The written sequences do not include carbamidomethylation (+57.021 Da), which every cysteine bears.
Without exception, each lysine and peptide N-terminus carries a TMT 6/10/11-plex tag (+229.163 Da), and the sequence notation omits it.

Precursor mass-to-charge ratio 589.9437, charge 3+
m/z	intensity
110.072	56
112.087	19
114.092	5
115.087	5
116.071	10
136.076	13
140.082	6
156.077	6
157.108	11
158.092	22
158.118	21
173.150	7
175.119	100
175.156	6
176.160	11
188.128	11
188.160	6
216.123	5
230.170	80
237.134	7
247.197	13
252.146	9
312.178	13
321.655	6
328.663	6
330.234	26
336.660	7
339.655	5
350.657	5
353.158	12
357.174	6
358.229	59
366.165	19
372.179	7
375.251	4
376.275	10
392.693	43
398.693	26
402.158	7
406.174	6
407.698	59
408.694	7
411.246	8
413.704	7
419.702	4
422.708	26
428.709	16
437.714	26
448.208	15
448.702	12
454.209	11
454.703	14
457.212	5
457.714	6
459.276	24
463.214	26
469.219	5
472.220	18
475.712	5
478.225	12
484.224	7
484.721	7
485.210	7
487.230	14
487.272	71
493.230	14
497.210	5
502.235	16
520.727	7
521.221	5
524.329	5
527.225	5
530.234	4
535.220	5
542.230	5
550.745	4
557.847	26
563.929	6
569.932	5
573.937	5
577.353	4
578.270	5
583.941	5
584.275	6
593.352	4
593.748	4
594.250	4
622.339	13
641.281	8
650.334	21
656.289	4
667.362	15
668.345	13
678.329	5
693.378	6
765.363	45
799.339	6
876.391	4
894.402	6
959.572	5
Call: not identified

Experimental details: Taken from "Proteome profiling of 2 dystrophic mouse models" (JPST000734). Biological source: Mus musculus. Conditions of this sample: strain: C57BL/6 background; material: tibialis anterior muscle; health: mixed: healthy and Duchenne muscular dystrophy models; multiplexed genotypes: wild type, mdx, mdx52 (3 mice each); fraction: IEF fraction 56. Protein digestion was performed with trypsin. Fragment spectra were generated by HCD and measured on Q Exactive.